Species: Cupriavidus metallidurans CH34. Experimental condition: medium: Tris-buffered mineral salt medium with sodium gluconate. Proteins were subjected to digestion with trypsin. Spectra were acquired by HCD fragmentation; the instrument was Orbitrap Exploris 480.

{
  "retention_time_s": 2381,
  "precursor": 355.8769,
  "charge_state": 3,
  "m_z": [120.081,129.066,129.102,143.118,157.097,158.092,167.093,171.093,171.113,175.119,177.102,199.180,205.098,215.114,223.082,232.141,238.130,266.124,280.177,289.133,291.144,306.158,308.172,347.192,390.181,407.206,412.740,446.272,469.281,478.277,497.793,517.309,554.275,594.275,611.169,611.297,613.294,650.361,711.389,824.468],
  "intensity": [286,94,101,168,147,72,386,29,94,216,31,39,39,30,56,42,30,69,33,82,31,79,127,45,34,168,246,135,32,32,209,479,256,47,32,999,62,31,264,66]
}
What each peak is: 175.119 [y1 +R]; 232.141 [y2 +G]; 446.272 [y4 +TI]; 517.309 [y5 +A]; 711.389 [y6 +H(cam)]; 824.468 [y7 +I]; 412.740 [y7²⁺]; 469.281 [y8²⁺ +I]; 497.793 [y9²⁺ +G]; 129.066 [b2 +AG]; 158.092 [y1-NH3]; 215.114 [y2-NH3]; 347.192 [y6-H2O²⁺]; 478.277 [internal GIIH(cam)]
Best candidate: AGIIH(cam)ATIGR
Probability correct: 0.90
Calculated mass: 1064.6091 Da
Mass error: -0.2 ppm
Bonds covered: 8 of 9
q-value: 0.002
Protein match: Large ribosomal subunit protein uL1 (rplA, Q1LI17)
Position in protein: 168-177
Neutral mass: 1064.609 Da